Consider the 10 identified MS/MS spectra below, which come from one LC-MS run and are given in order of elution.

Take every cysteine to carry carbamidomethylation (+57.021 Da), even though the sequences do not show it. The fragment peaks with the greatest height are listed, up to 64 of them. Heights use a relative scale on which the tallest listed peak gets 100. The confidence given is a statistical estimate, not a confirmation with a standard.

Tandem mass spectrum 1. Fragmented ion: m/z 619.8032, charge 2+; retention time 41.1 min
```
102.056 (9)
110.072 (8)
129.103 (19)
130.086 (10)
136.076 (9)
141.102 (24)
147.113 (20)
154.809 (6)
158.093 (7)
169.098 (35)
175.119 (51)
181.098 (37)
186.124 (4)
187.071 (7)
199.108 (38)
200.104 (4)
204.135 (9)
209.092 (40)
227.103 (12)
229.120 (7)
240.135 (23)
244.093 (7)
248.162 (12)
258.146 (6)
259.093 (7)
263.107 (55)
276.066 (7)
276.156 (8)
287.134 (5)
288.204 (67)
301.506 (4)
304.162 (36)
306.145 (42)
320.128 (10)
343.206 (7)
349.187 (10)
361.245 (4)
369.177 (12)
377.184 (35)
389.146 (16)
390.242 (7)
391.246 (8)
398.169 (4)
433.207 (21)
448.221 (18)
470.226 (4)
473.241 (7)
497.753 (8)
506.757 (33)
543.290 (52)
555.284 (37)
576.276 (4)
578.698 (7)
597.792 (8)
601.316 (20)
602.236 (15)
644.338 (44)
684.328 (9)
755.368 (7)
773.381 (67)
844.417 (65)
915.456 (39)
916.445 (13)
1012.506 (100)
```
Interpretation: EPPAAETPAAER [0.99]
Ions assigned: 102.056: a1; 141.102: internal PA-28; 158.093: y1-17; 169.098: internal PA; 175.119: y1; 199.108: a2; 209.092: b2-18; 227.103: b2; 240.135: internal PAA; 287.134: y2-17; 304.162: y2; 306.145: b3-18; 369.177: internal PAAE; 377.184: b4-18; 448.221: b5-18; 470.226: internal PAAET; 497.753: y10-18^2+; 506.757: y10^2+; 543.290: y5; 555.284: y11^2+; 644.338: y6; 755.368: y7-18; 773.381: y7; 844.417: y8; 915.456: y9; 1012.506: y10

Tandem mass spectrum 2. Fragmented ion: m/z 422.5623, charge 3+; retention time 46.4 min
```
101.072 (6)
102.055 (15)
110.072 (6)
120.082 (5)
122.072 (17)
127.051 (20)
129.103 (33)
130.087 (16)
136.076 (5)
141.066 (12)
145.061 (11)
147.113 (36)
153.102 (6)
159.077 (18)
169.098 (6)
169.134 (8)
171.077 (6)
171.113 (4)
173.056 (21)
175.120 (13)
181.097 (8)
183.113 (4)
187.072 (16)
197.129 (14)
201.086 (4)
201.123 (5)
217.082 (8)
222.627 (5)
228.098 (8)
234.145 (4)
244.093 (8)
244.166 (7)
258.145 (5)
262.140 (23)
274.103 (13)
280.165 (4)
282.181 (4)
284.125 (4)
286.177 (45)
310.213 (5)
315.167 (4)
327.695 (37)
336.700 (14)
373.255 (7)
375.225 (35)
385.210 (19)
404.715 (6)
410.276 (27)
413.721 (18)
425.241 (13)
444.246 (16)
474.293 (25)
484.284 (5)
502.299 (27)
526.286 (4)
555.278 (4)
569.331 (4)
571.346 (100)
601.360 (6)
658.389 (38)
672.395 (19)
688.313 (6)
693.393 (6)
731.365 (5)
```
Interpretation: KPALPADEPAEK [0.90]
Ions assigned: 102.055: immonium E; 129.103: y1-18; 130.087: y1-17; 147.113: y1; 197.129: b4-17^2+; 222.627: y4^2+; 258.145: y2-18; 280.165: b3-17; 410.276: b4; 444.246: y4; 555.278: y5-18; 688.313: y6; 693.393: b7

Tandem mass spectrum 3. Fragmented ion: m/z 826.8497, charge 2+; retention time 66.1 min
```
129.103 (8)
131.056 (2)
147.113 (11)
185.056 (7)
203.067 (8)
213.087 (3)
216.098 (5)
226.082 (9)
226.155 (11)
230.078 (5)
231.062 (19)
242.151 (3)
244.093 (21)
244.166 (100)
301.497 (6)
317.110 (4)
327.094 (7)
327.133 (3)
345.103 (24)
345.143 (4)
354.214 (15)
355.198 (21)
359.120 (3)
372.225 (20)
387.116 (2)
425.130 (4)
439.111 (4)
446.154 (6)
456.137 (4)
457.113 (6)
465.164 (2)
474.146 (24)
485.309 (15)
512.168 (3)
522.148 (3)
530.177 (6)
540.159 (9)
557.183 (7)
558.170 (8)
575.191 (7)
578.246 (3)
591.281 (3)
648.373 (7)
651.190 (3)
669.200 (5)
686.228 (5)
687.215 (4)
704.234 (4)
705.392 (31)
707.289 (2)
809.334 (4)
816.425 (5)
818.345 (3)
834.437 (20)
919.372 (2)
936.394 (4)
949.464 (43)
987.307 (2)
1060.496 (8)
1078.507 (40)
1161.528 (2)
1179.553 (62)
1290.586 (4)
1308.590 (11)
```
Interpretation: DDNETEDEGYLQPK [0.99]
Ions assigned: 129.103: y1-18; 147.113: y1; 203.067: a2; 216.098: internal NE-28; 226.082: internal NE-18; 226.155: y2-18; 230.078: internal DN; 231.062: b2; 242.151: internal LQ; 244.093: internal NE; 244.166: y2; 317.110: a3; 327.094: b3-18; 345.103: b3; 345.143: internal NET; 354.214: y3-18; 355.198: y3-17; 359.120: internal DNE; 372.225: y3; 446.154: a4; 456.137: b4-18; 465.164: internal DEGY; 474.146: b4; 485.309: y4; 557.183: b5-18; 558.170: b5-17; 575.191: b5; 648.373: y5; 686.228: b6-18; 687.215: b6-17; 704.234: b6; 705.392: y6; 816.425: y7-18; 818.345: parent-17^2+; 834.437: y7; 949.464: y8; 1060.496: y9-18; 1078.507: y9; 1179.553: y10; 1290.586: y11-18; 1308.590: y11

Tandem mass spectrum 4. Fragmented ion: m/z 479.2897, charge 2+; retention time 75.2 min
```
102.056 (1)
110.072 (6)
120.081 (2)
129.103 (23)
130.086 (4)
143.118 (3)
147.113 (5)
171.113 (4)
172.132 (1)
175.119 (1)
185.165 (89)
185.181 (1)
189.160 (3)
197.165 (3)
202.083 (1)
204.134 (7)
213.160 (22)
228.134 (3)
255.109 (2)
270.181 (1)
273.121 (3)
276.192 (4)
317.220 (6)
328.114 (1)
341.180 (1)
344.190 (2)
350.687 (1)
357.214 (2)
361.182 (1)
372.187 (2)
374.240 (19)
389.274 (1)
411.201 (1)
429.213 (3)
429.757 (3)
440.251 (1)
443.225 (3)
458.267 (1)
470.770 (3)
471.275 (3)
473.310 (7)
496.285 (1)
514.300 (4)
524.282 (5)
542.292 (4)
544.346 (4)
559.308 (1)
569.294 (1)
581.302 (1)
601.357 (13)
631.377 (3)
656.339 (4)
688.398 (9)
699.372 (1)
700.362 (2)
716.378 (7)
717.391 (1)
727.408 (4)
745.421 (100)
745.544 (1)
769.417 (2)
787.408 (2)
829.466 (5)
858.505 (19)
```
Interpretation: VLGGSAVGLGK [0.99]
Ions assigned: 129.103: y1-18; 130.086: y1-17; 143.118: internal LG-28; 147.113: y1; 171.113: internal LG; 185.165: a2; 202.083: internal GGS; 204.134: y2; 213.160: b2; 228.134: internal LGG; 270.181: b3; 273.121: internal GGSA; 317.220: y3; 357.214: y4-17; 374.240: y4; 429.757: y10^2+; 473.310: y5; 544.346: y6; 631.377: y7; 688.398: y8; 727.408: y9-18; 745.421: y9; 858.505: y10

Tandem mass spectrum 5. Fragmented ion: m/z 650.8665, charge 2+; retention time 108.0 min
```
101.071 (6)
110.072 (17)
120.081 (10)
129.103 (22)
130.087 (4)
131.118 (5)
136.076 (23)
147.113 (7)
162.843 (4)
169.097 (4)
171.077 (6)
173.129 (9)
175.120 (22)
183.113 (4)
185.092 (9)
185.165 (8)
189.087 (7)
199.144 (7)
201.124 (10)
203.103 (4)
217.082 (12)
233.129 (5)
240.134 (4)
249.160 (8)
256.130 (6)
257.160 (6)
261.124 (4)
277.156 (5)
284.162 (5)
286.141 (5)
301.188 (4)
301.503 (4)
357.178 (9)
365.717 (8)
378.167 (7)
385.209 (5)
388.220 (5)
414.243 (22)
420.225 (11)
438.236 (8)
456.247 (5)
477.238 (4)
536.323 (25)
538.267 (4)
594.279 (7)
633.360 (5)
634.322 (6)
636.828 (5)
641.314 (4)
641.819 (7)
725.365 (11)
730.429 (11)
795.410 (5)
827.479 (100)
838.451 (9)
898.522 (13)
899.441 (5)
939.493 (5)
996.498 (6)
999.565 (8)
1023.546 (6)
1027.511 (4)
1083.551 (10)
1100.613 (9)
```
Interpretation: VTTTAPPPFLTR [0.99]
Ions assigned: 120.081: immonium F; 169.097: internal AP; 173.129: a2; 175.120: y1; 183.113: b2-18; 185.092: internal TT-18; 201.124: b2; 203.103: internal TT; 284.162: b3-18; 365.717: y6^2+; 385.209: b4-18; 414.243: y7^2+; 456.247: b5-18; 536.323: y4; 730.429: y6; 827.479: y7; 898.522: y8; 999.565: y9; 1100.613: y10

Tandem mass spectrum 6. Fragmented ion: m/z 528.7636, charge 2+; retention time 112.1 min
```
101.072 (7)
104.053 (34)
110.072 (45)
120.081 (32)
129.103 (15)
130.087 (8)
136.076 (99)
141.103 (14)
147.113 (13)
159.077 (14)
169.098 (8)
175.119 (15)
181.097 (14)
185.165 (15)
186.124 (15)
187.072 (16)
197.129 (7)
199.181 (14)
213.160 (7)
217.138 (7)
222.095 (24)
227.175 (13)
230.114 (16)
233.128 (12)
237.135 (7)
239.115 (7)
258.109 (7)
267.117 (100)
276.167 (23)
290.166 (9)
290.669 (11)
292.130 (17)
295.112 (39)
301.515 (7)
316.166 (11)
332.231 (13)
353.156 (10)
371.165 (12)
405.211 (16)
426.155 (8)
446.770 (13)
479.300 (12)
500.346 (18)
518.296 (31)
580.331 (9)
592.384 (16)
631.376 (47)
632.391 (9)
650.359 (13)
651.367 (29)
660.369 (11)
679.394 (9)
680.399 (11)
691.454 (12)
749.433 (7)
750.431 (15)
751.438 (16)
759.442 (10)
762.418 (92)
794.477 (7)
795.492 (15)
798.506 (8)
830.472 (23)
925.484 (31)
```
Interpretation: MYMLIETR [0.99]
Ions assigned: 104.053: immonium M; 136.076: immonium Y; 175.119: y1; 199.181: internal LI-28; 227.175: internal LI; 267.117: a2; 276.167: y2; 295.112: b2; 405.211: y3; 426.155: b3; 518.296: y4; 631.376: y5; 762.418: y6; 925.484: y7

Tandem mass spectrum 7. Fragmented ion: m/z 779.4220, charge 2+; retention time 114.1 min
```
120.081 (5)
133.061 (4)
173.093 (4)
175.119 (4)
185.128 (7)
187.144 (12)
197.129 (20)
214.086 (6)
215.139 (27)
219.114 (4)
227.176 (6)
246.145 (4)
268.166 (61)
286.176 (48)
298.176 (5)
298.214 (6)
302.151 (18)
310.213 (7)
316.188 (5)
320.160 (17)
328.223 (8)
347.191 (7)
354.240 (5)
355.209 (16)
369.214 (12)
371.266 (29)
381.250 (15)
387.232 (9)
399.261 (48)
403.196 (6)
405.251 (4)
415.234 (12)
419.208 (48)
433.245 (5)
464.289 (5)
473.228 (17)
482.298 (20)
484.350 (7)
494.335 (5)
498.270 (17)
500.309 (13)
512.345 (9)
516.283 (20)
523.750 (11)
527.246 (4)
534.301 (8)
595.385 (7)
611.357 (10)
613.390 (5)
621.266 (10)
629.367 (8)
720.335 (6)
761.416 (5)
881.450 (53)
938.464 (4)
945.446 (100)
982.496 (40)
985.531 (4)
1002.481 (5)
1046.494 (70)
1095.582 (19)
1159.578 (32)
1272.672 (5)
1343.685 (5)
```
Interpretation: LTALITPQVSDPM[+15.9949]R [0.99]
Ions assigned: 173.093: internal TA; 175.119: y1; 185.128: internal AL; 187.144: a2; 197.129: b2-18; 215.139: b2; 227.176: internal LI; 268.166: b3-18; 286.176: b3; 298.214: internal ALI; 310.213: internal LIT-18; 328.223: internal LIT; 355.209: y3-64; 371.266: a4; 381.250: b4-18; 399.261: b4; 419.208: y3; 473.228: y8^2+; 484.350: a5; 494.335: b5-18; 512.345: b5; 523.750: y9^2+; 527.246: internal PQVSD; 595.385: b6-18; 613.390: b6; 621.266: y5; 720.335: y6; 881.450: y8-64; 945.446: y8; 982.496: y9-64; 1046.494: y9; 1095.582: y10-64; 1159.578: y10; 1272.672: y11

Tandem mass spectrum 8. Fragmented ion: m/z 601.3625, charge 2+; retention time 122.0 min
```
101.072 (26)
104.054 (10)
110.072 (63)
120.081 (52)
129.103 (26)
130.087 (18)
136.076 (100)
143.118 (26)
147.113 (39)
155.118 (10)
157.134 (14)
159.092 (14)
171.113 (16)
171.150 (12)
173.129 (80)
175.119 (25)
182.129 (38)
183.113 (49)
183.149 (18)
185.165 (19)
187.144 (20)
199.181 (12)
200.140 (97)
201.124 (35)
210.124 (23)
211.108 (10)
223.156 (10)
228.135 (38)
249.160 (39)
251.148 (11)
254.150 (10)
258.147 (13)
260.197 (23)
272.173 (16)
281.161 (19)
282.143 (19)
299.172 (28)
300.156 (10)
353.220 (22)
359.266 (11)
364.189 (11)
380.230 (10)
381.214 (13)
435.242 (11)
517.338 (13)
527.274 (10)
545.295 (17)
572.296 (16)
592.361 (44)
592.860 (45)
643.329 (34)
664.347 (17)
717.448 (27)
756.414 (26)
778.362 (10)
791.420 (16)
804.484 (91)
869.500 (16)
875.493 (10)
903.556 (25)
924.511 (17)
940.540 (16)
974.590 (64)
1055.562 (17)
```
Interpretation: QVAVSSLSAVIK [0.99]
Ions assigned: 101.072: a1; 129.103: y1-18; 130.087: y1-17; 147.113: y1; 200.140: a2; 210.124: b2-18; 211.108: b2-17; 228.135: b2; 258.147: internal AVS; 260.197: y2; 281.161: b3-18; 282.143: b3-17; 299.172: b3; 359.266: y3; 380.230: b4-18; 381.214: b4-17; 517.338: y5; 592.361: parent-18^2+; 592.860: parent-18^2+ M+1; 717.448: y7; 804.484: y8; 903.556: y9; 924.511: b10-18; 974.590: y10

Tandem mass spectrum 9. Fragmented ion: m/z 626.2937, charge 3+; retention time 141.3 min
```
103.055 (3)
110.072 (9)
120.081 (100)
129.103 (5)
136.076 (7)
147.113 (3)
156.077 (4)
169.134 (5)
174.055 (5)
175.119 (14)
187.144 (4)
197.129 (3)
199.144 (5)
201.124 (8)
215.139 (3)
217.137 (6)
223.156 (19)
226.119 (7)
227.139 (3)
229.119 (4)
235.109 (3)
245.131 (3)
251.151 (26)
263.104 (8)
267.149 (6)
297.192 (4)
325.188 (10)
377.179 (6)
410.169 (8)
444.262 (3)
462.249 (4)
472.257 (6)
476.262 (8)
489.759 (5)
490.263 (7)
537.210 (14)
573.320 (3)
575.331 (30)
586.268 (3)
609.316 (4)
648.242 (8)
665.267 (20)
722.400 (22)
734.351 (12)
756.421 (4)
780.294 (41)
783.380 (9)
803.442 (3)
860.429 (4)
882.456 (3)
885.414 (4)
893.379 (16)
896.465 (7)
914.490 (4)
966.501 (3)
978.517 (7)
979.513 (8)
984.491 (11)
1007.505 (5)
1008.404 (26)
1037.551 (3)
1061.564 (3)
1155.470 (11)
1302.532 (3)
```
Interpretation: HIPGAVFFDIDQCSDR [0.99]
Ions assigned: 110.072: immonium H; 120.081: immonium F; 175.119: y1; 201.124: internal DI-28; 223.156: a2; 226.119: internal PGA; 229.119: internal DI; 235.109: internal FD-28; 251.151: b2; 263.104: internal FD; 325.188: internal PGAV; 377.179: y3; 410.169: internal FFD; 472.257: internal PGAVF; 476.262: b5; 537.210: y4; 575.331: b6; 648.242: y5-17; 665.267: y5; 722.400: b7; 780.294: y6; 893.379: y7; 984.491: b9; 1008.404: y8; 1155.470: y9; 1302.532: y10

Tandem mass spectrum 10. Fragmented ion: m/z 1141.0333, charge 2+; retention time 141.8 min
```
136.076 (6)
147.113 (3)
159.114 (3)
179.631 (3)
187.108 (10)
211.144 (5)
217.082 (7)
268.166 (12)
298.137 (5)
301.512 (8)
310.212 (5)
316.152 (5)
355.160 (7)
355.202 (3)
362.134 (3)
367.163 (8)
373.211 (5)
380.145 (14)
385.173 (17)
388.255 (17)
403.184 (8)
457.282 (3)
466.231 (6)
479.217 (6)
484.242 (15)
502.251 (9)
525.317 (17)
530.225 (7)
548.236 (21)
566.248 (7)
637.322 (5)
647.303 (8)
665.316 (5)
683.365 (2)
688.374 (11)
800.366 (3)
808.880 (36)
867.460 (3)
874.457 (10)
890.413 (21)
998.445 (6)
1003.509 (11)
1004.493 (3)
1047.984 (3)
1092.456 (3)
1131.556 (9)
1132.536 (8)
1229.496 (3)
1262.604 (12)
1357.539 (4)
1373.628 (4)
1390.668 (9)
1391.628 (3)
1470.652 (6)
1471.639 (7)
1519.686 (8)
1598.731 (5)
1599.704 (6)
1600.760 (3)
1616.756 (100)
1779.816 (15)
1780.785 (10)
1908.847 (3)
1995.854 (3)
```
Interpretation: VSVSEYPEQMQEWYHGALK [0.99]
Ions assigned: 136.076: immonium Y; 147.113: y1; 159.114: a2; 187.108: b2; 217.082: internal SE; 268.166: b3-18; 298.137: internal VSE-18; 316.152: internal VSE; 355.160: internal PEQ; 355.202: b4-18; 362.134: internal SEY-18; 373.211: b4; 380.145: internal SEY; 388.255: y4; 403.184: internal SVSE; 479.217: internal VSEY; 484.242: b5-18; 502.251: b5; 525.317: y5; 637.322: a6; 647.303: b6-18; 665.316: b6; 688.374: y6; 800.366: y13-17^2+; 808.880: y13^2+; 874.457: y7; 890.413: y14^2+; 998.445: y16^2+; 1003.509: y8; 1047.984: y17^2+; 1131.556: y9; 1132.536: parent-17^2+; 1262.604: y10; 1373.628: y11-17; 1390.668: y11; 1519.686: y12; 1598.731: y13-18; 1599.704: y13-17; 1616.756: y13; 1779.816: y14; 1908.847: y15

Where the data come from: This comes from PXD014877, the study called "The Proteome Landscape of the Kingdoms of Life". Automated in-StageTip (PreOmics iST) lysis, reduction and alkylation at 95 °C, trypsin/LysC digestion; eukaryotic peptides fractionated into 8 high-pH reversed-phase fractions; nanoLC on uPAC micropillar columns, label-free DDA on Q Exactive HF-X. Conditions of this sample: organism: Gallus gallus; fraction: high-pH fraction 7. The sample was digested using trypsin. Fragmentation = HCD.